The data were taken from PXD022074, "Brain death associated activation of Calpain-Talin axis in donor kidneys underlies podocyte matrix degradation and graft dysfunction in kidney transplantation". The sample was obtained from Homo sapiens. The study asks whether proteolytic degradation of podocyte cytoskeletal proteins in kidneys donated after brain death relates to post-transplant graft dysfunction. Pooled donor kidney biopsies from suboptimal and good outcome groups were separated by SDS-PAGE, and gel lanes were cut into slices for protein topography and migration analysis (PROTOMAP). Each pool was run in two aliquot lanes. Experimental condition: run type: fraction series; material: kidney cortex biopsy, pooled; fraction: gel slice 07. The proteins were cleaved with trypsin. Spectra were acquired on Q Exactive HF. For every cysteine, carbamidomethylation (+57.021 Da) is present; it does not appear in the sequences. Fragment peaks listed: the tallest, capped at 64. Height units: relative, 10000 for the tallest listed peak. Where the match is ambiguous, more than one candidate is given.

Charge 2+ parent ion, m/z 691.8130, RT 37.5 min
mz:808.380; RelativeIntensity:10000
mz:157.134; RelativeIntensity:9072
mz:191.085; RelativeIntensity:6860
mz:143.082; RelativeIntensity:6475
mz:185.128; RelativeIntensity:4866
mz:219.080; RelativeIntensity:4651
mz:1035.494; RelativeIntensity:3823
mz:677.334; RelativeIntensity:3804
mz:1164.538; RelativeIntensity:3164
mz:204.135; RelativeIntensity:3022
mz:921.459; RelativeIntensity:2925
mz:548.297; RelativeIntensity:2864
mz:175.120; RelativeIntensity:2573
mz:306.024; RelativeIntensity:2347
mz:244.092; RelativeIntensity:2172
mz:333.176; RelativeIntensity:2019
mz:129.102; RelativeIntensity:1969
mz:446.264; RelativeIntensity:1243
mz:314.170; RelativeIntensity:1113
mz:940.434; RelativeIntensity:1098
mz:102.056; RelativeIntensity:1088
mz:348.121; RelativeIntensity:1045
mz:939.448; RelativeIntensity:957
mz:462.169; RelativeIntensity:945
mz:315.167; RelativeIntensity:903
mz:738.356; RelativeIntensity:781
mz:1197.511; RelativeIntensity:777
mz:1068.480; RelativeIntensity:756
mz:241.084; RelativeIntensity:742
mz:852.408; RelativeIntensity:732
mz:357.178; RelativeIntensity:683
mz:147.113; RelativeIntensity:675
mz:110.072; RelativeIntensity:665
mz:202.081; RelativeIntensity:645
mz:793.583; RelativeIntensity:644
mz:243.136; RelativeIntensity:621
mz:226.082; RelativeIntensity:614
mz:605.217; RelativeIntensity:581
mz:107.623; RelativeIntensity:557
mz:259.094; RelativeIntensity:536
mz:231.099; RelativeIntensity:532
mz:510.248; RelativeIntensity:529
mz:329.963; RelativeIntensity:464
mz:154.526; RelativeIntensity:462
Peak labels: 175.120: y1, 548.297: y4, 677.334: y5, 808.380: y6, 921.459: y7, 1035.494: y8, 1164.538: y9, 219.080: b2, 348.121: b3, 462.169: b4, 191.085: a2, 226.082: EN-H2O internal, 244.092: EN internal, 357.178: ENI internal, 102.056: imm(E)
Matches:
  SMENIMEMNKR	firm
Elemental formula: C54H95N17O19S3 | Mass error: -2.7 ppm | Bond coverage: 7 of 10 | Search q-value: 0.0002 | Residues whose order the peaks leave open: S1-M2, M8-K10